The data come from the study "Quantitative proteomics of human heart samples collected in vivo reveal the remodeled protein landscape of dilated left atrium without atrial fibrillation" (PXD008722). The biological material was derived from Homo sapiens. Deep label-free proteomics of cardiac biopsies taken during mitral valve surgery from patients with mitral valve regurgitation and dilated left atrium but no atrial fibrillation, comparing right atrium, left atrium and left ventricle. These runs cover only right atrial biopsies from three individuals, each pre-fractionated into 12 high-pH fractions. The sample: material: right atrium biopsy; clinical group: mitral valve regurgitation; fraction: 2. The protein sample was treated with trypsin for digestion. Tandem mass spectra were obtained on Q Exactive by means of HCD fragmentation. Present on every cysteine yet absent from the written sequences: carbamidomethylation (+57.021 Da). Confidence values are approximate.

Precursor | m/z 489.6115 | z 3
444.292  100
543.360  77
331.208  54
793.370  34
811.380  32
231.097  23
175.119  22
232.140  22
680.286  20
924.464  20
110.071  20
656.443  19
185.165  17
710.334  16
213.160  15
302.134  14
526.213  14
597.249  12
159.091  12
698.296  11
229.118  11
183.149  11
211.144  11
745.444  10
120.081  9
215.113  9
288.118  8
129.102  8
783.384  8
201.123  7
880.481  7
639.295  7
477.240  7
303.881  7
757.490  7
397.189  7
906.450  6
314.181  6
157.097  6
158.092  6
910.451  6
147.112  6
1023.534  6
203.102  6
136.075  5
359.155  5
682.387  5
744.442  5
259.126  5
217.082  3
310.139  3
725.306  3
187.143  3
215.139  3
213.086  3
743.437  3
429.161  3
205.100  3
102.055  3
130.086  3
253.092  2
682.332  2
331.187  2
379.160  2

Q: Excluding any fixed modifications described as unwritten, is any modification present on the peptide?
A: Negative.

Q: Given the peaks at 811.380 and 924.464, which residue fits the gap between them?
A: It works out to 113.084, which fits leucine or isoleucine (L/I) (residue mass 113.084).

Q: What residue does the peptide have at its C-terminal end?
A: It is arginine (R).

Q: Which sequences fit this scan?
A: IPPDSEATLVLVGR (0.99)

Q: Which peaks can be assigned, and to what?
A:
y1+: 175.119
y2+: 232.140
y3+: 331.208
y4+: 444.292
y5+: 543.360
y6+: 656.443
y7+: 757.490
b2+: 211.144
b6+: 639.295
b7+: 710.334
b8+: 811.380
b9+: 924.464
b10+: 1023.534
y1-NH3+: 158.092
y2-NH3+: 215.113
y3-NH3+: 314.181
b8-H2O+: 793.370
b9-H2O+: 906.450
a2+: 183.149
a8+: 783.384
VG-CO internal: 129.102
VG internal: 157.097
LV-CO internal: 185.165
TL-CO internal: 187.143
PD internal: 213.086
LV internal: 213.160
TL internal: 215.139
SE internal: 217.082
SEA internal: 288.118
EAT internal: 302.134
PPD internal: 310.139
PDSE internal: 429.161
PPDSE internal: 526.213
PPDSEA internal: 597.249
imm(E): 102.055

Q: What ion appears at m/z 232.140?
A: m/z 232.140, ion y2+, the last 2 residues (GR), charge 1+.

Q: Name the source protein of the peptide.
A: Band 3 anion transport protein (SLC4A1, P02730), residues 220 to 233.

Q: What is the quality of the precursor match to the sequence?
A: Calc. m/z 489.6120, error -0.9 ppm.